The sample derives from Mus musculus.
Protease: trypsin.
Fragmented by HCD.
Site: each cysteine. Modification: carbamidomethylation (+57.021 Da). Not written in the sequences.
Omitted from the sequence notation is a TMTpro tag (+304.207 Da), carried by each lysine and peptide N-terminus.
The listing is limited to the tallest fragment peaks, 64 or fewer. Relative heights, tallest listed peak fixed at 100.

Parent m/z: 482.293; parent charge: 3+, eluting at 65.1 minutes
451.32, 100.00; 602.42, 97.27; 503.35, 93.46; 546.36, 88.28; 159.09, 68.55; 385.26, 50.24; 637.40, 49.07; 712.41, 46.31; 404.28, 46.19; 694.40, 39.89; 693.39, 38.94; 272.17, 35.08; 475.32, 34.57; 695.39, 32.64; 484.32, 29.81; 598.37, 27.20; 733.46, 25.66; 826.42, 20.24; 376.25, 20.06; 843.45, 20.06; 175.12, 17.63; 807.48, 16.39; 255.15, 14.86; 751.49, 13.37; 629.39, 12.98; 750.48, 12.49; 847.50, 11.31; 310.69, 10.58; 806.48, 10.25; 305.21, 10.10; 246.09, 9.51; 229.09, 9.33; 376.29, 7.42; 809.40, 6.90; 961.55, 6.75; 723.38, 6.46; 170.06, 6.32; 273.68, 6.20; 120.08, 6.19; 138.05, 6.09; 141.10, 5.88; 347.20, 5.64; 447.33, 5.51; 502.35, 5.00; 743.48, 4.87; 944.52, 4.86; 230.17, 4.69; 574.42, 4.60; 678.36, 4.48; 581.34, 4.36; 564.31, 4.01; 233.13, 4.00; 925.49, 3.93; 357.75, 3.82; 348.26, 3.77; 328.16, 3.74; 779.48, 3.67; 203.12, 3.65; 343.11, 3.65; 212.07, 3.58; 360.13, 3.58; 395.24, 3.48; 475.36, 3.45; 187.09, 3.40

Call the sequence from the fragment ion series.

The 3+ precursor at m/z 482.293 corresponds to a neutral mass of 1443.857 Da.

y fragments, read from the C-terminus, starting with one water and one proton (19.018):
y1 175.12: +156.10 = R
y2 272.17: +97.05 = P
y3 385.26: +113.09 = L/I
y4 484.32: +99.06 = V
y5 598.37: +114.05 = N
y6 712.41: +114.04 = N
y7 843.45: +131.04 = M
Gap between the last y ion and the whole peptide (MH+): 601.41 = a stretch that the mass alone does not identify

b-ion ladder, read starting at the N-terminus, from a single proton (1.007):
b1 404.28: +403.27 = V with the terminal +304.21
b2 503.35: +99.07 = V
b3 602.42: +99.07 = V
b4 733.46: +131.04 = M
b5 847.50: +114.04 = N
b6 961.55: +114.05 = N

The matched sequence, VVVMNNVLPR, has a theoretical mass of 1443.856 Da. The ladders do not distinguish L from I.

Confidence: almost certain
Identified fragments: 175.12 y1, 229.09 internal-NN, 246.09 internal-MN, 255.15 y2-NH3, 272.17 y2, 305.21 tag ion, 328.16 internal-NNV, 360.13 internal-MNN, 376.29 a1, 385.26 y3, 404.28 b1, 475.36 a2, 484.32 y4, 503.35 b2, 574.42 a3, 581.34 y5-NH3, 598.37 y5, 602.42 b3, 695.39 y6-NH3, 712.41 y6, 733.46 b4, 826.42 y7-NH3, 843.45 y7, 847.50 b5, 925.49 y8-NH3, 944.52 b6-NH3, 961.55 b6